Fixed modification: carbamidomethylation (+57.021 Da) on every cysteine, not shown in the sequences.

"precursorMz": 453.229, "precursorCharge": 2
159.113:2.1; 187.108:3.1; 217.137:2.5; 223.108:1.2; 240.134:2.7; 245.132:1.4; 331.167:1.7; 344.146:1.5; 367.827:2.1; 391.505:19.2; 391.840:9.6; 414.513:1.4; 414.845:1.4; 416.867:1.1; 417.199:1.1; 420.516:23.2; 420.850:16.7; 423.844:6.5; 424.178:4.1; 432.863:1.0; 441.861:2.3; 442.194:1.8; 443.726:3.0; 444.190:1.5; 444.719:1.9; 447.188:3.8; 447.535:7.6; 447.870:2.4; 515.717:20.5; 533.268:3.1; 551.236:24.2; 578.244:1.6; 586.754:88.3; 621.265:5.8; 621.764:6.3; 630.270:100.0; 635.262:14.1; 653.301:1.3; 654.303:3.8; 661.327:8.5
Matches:
#1 MIQQETR | fairly high
Formula: C36H64N12O13S
Bonds covered: 2 of 6
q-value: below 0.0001
Source protein: Large ribosomal subunit protein uL14 (rplN, Q99S31)
Protein positions: 1-7
Protein's organism: Staphylococcus aureus
Peak annotations:
159.113:2.1 unassigned; 187.108:3.1 unassigned; 217.137:2.5 a2; 223.108:1.2 unassigned; 240.134:2.7 unassigned; 245.132:1.4 b2; 331.167:1.7 y5^2+; 344.146:1.5 unassigned; 367.827:2.1 unassigned; 391.505:19.2 unassigned; 391.840:9.6 unassigned; 414.513:1.4 unassigned; 414.845:1.4 unassigned; 416.867:1.1 unassigned; 417.199:1.1 unassigned; 420.516:23.2 unassigned; 420.850:16.7 unassigned; 423.844:6.5 unassigned; 424.178:4.1 unassigned; 432.863:1.0 unassigned; 441.861:2.3 unassigned; 442.194:1.8 unassigned; 443.726:3.0 unassigned; 444.190:1.5 unassigned; 444.719:1.9 prec-NH3^2+; 447.188:3.8 unassigned; 447.535:7.6 unassigned; 447.870:2.4 unassigned; 515.717:20.5 unassigned; 533.268:3.1 y4; 551.236:24.2 unassigned; 578.244:1.6 unassigned; 586.754:88.3 unassigned; 621.265:5.8 unassigned; 621.764:6.3 unassigned; 630.270:100.0 unassigned; 635.262:14.1 unassigned; 653.301:1.3 unassigned; 654.303:3.8 unassigned; 661.327:8.5 y5

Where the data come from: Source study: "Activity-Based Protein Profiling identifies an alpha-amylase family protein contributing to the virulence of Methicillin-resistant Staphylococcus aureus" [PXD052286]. Taxonomy: Staphylococcus aureus. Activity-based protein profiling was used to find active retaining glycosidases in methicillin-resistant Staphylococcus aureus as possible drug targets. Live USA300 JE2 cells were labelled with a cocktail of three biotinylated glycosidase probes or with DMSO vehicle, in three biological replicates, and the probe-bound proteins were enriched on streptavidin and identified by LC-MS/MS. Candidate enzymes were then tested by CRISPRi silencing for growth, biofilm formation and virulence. Proteolysis: trypsin. Instrument: LTQ Orbitrap; fragmentation: CID.